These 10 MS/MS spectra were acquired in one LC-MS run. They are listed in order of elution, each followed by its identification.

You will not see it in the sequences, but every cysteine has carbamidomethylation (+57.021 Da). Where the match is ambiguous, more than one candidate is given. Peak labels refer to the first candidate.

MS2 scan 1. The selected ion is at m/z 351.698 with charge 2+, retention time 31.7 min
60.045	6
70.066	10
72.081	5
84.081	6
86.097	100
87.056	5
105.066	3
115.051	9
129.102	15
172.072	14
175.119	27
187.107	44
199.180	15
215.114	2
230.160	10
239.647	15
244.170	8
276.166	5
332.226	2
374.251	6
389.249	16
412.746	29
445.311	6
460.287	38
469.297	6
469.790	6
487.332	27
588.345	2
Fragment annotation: y1 +R = 175.119 | y2 +T = 276.166 | y3 +L = 389.249 | y4 +A = 460.287 | y6 +GA = 588.345 | b2 +GG = 115.051 | b3 +G = 172.072 | a2 = 87.056 | immonium L/I = 86.097
Peptide call: GGGAALTR
Probability: 0.99

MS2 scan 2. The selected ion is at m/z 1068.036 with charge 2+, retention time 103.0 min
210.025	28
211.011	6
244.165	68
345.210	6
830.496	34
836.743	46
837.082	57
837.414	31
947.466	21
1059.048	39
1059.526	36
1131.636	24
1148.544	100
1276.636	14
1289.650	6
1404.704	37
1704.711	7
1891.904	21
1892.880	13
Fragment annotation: y2 +PK = 244.165 | y3 +T = 345.210 | y11 = 1148.544 | y12 +K = 1276.636 | y14 +GA = 1404.704 | y19^2 = 947.466 | b19 = 1891.904 | parent-17^2 = 1059.526
Peptide call: LQGMSTLGAKPVASGCTMTPK
Probability: 0.90

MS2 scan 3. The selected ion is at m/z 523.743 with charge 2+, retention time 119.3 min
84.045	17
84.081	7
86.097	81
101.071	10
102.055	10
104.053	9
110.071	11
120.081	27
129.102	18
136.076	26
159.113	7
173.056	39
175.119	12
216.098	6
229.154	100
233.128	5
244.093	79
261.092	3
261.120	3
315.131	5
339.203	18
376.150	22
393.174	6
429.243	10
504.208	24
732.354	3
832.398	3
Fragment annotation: y2 +PL = 229.154 | y6 = 732.354 | b2 +DG = 173.056 | b3 +A = 244.093 | b4 +A = 315.131 | y3-18 = 339.203 | a3 = 216.098 | int(PYD) = 376.150 | int(PYDQ) = 504.208 | immonium Q-17 = 84.045 | immonium L/I = 86.097 | immonium Q = 101.071 | immonium Y = 136.076
Peptide call: DGAAPYDQPL
Probability: 0.90

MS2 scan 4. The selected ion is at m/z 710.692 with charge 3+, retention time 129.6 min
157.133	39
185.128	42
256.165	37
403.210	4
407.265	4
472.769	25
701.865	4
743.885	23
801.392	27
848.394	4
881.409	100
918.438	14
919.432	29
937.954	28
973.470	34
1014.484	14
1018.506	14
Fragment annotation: y9^2 = 472.769 | y14^2 = 743.885 | y15^2 +D = 801.392 | y16^2 +C = 881.409 | y17^2 +I = 937.954 | y18^2 +A = 973.470 | b2 +AL = 185.128 | b3 +A = 256.165 | b18-17^2 = 919.432 | a2 = 157.133
Peptide call: ALAICDANELDGRPSALSTR
Probability: 0.90

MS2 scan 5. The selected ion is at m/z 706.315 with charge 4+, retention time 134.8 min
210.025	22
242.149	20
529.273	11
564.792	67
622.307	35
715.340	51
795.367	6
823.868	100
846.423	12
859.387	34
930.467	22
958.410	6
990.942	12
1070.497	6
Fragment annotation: y9^2 = 529.273 | y10^2 +A = 564.792 | y11^2 +D = 622.307 | y12^2 +W = 715.340 | y13^2 +C = 795.367 | y14^2 +G = 823.868 | y15^2 +A = 859.387 | b9 = 958.410
Peptide call: AAQDTLNEDFAGCWDAPGERDKAER
Probability: 0.90

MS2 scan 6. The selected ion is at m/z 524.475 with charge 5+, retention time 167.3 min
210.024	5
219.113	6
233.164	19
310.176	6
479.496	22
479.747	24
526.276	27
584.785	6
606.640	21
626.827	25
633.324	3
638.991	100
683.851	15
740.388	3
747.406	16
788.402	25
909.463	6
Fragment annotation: y7 = 747.406 | y13^2 = 740.388 | y17^2 = 909.463 | y17^3 = 606.640 | y18^3 +P = 638.991 | b13^2 = 626.827 | b14^2 +N = 683.851 | y6-17 = 633.324 | int(FA) = 219.113
Peptide call: GAMFALLPGGSHLNPHRDPFAGSLR
Probability: 0.90

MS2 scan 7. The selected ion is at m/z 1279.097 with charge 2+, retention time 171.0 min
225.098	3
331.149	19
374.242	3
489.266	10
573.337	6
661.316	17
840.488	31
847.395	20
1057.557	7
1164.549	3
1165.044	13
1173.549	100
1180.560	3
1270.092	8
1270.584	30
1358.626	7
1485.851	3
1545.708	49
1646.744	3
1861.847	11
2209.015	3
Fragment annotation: y3 +NIK = 374.242 | y4 +D = 489.266 | y6 +GD = 661.316 | y7 +W = 847.395 | y10 +SFV = 1180.560 | y13 +PHM = 1545.708 | y14 +T = 1646.744 | y16 +NT = 1861.847 | y19 +SFI = 2209.015 | y20^2 +H = 1173.549 | y20-18^2 = 1164.549 | y20-17^2 = 1165.044 | b3-18 = 331.149 | parent-18^2 = 1270.092 | parent-17^2 = 1270.584 | int(HS) = 225.098
Peptide call: NPHSFINTTPHMSFVWGDDNIK
Probability: 0.90

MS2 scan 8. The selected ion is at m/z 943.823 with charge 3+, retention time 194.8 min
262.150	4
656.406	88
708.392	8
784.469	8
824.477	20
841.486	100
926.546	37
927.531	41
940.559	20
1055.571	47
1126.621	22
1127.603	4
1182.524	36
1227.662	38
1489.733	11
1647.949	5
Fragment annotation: y2 +SR = 262.150 | y6 = 656.406 | y7 +Q = 784.469 | y8 +G = 841.486 | y9 +V = 940.559 | y10 +D = 1055.571 | y11 +A = 1126.621 | y12 +T = 1227.662 | y16 = 1647.949 | y16^2 = 824.477 | b11 = 1182.524 | b14 +PPL = 1489.733
Peptide call: AVETAEDSEHLPPLLTADVGQPLALSR
Probability: 0.90

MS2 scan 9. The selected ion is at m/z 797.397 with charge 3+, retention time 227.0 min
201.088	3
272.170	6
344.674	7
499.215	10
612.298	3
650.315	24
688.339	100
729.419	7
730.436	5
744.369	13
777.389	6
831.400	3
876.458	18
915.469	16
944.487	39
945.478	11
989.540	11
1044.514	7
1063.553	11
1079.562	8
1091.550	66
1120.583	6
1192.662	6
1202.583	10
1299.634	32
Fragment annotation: y5 = 688.339 | y5^2 = 344.674 | y7 +NI = 915.469 | y8 +E = 1044.514 | y10 +SA = 1202.583 | y11 +P = 1299.634 | y11^2 = 650.315 | b6 = 744.369 | b7 +S = 831.400 | b8 +L = 944.487 | b9 +F = 1091.550 | y18-18^2 = 1063.553 | int(AE) = 201.088 | int(PSAEN) = 499.215 | int(PSAENI) = 612.298
Peptide call: MDRLLDSLFPSAENIPETWR
Probability: 0.90

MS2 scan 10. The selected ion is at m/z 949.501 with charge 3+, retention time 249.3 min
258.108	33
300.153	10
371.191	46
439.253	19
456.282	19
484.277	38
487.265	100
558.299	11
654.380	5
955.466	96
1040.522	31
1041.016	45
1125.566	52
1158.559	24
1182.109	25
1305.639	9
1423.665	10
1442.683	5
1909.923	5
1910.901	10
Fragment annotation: y4 = 487.265 | y5 +A = 558.299 | y11 = 1158.559 | y12 +F = 1305.639 | y13 +H = 1442.683 | y17 = 1909.923 | y17^2 = 955.466 | y19^2 +GI = 1040.522 | y21^2 +GL = 1125.566 | y22^2 +L = 1182.109 | b3 +AGE = 258.108 | b4 +L = 371.191 | b5 +L = 484.277 | b7 +LG = 654.380 | a5 = 456.282 | int(GEL) = 300.153 | y19^2+i = 1041.016
Peptide call: AGELLLGLGIPLEQHFGPMSEVAPGWK
Probability: 0.90

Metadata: The sample is from Pseudomonas putida KT2440. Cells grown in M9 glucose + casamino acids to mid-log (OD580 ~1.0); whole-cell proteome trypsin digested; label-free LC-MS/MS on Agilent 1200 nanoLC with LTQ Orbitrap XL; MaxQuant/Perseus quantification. Conditions of this sample: strain: PaW85 (KT2440 isogenic); material: whole cells; genotype: wild type; medium: M9 glucose + casamino acids; time: mid-log phase. The enzyme used for digestion was trypsin. Acquired on LTQ Orbitrap XL.